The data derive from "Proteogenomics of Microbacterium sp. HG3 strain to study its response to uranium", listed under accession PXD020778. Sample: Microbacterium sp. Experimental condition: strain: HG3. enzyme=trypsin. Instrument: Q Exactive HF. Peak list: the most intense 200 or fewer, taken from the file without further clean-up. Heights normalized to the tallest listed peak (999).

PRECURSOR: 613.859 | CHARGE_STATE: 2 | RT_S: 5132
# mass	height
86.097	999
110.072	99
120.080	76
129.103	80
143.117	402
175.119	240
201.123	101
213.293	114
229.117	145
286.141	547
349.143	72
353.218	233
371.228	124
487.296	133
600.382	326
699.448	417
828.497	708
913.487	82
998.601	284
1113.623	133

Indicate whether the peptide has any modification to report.
None to report.

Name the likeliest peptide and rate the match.
LDGIEVIQALR
Probability correct: 0.99

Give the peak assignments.
86.10 = immonium L/I; 175.12 = y1; 201.12 = a2; 229.12 = b2; 286.14 = b3; 487.30 = y4; 600.38 = y5; 699.45 = y6; 828.50 = y7; 998.60 = y9; 1113.62 = y10

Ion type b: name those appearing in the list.
b2 and b3.

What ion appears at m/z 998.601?
m/z 998.601 = y9; the last 9 residues (GIEVIQALR), charge 1+.